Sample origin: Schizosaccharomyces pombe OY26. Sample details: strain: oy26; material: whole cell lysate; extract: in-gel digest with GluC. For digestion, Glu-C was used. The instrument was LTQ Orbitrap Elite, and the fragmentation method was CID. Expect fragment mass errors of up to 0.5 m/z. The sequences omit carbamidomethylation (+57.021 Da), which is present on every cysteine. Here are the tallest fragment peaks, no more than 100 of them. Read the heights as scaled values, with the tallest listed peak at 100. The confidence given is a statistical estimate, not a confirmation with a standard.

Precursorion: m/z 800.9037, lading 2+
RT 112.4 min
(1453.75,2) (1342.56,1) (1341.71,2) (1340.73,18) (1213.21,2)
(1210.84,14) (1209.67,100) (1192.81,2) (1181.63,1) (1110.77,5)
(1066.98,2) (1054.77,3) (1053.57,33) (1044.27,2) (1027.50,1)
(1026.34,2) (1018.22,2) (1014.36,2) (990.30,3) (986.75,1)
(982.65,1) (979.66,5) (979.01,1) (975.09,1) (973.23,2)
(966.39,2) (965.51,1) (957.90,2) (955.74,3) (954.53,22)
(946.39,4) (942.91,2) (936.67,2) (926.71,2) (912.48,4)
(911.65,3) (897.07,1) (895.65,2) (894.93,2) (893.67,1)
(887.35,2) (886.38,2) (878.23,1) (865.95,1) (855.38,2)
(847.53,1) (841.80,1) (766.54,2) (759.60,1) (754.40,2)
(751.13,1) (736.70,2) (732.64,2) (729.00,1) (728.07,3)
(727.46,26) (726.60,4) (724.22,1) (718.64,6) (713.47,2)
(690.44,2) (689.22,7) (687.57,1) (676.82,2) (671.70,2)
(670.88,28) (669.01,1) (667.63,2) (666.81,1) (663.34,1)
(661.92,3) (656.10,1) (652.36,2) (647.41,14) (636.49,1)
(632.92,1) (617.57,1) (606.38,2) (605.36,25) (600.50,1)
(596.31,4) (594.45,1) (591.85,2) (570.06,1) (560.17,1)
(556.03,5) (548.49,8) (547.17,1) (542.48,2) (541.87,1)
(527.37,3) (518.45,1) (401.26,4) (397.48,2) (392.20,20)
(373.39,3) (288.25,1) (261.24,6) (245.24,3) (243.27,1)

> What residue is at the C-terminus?
It is glutamate (E).

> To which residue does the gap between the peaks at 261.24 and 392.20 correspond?
The observed gap, 130.96, agrees with the residue mass of methionine (M), 131.04.

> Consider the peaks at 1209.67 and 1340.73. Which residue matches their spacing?
Observed difference: 131.06. Matching residue: methionine (M). Residue mass: 131.04.

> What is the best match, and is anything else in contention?
(pyro)-QIRNGDSSIVGVMIE
Est. probability: 0.99

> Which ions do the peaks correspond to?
{"261.24": "y2+", "392.20": "y3+", "548.49": "y5+", "647.41": "y6+", "754.40": "b7+", "954.53": "b9+", "1053.57": "b10+", "527.37": "b10++", "1209.67": "b12+", "605.36": "b12++", "1340.73": "b13+", "670.88": "b13++", "727.46": "b14++", "1192.81": "b12-NH3+", "1210.84": "b12+ M+1", "1341.71": "b13+ M+1"}